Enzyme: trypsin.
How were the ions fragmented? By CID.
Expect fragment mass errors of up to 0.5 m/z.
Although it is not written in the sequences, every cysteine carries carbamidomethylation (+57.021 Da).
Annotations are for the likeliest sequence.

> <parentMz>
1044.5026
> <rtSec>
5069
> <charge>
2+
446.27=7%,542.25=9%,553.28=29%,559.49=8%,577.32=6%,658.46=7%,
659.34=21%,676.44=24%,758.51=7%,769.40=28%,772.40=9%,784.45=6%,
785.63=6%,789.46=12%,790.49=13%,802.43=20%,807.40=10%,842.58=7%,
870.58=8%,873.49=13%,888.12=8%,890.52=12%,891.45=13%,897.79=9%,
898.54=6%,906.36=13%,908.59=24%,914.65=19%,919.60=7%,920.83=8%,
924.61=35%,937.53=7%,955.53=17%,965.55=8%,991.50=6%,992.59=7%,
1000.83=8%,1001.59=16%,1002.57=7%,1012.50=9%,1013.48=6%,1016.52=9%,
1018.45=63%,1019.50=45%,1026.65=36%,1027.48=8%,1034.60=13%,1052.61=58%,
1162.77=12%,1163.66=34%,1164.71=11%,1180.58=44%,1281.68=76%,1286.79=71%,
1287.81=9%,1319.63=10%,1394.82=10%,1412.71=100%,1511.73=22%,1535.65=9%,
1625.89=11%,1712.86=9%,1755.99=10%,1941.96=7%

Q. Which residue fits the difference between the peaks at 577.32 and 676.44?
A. The residue matching the gap of 99.12 is valine (V), residue mass 99.07.

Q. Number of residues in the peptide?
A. 19 residues long.

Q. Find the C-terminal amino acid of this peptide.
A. Lysine (K)

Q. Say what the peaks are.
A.
553.28 y5
769.40 y7 +TD
898.54 y8 +E
955.53 y9 +G
1052.61 y10 +P
1180.58 y11 +Q
1281.68 y12 +T
1412.71 y13 +M
1511.73 y14 +V
1625.89 y15 +N
1712.86 y16 +S
906.36 y17^2 +V
577.32 b5
676.44 b6 +V
807.40 b7 +M
908.59 b8 +T
1319.63 b12
1535.65 b14 +TD
1755.99 b16 +GY
1941.96 b18 +SV
937.53 y9-H2O
1034.60 y10-H2O
446.27 b4-NH3
559.49 b5-H2O
658.46 b6-H2O
659.34 b6-NH3
789.46 b7-H2O
790.49 b7-NH3
890.52 b8-H2O
891.45 b8-NH3

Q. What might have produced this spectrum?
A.
#1 LYVSNVMTQPGETDGYSVK (firm, 99%)

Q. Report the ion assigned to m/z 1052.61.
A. m/z 1052.61 is y10: the last 10 residues (PGETDGYSVK), charge 1+.

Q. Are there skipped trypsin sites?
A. There are none.

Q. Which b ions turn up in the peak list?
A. b5, b6, b7, b8, b12, b14, b16 and b18.

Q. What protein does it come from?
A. Gluconeogenesis factor (NWMN_0734, A0A0H3KBJ9), residues 212 to 230.